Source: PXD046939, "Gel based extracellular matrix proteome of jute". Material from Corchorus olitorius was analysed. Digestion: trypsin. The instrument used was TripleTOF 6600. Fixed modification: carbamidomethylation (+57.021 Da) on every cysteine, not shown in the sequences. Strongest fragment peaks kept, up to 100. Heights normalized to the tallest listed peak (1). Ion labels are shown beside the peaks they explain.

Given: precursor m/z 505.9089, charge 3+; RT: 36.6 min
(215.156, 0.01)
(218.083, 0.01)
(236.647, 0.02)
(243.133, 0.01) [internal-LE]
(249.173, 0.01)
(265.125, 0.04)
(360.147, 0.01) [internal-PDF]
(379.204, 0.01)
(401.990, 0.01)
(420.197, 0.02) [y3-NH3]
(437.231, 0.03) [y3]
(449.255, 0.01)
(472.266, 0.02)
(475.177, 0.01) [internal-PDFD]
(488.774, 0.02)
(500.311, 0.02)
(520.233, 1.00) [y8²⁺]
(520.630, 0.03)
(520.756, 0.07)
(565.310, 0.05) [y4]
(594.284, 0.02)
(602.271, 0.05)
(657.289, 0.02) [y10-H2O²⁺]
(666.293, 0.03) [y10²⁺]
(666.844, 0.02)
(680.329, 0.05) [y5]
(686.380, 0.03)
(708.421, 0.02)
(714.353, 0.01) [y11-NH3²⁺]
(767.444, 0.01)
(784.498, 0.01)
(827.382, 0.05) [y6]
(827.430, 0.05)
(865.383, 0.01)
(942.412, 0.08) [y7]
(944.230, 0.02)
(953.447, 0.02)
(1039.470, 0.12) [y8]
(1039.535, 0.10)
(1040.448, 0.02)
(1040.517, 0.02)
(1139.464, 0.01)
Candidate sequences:
1) ALEYPDFDKFDR [confident]
Molecular formula: C70H98N16O22
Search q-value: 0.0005
Order not shown by the fragments: A1-L2, E3-Y4, F10-R12